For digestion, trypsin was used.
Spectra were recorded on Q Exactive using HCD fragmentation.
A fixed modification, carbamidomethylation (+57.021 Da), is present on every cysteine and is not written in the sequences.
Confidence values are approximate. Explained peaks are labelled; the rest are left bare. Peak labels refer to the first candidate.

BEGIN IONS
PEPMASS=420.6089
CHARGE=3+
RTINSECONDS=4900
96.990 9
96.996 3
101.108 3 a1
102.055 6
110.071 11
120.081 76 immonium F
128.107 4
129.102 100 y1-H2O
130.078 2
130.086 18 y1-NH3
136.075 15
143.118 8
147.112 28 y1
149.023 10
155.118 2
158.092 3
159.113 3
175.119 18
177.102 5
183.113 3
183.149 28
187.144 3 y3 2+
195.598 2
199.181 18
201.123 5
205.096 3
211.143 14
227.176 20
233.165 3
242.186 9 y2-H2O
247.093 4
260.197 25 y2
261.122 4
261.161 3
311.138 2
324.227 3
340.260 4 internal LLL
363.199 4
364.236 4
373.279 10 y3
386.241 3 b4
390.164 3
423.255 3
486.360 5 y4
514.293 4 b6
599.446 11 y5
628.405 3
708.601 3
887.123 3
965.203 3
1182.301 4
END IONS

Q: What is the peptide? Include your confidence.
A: KSAVAGFLLLLK (prob. 99%)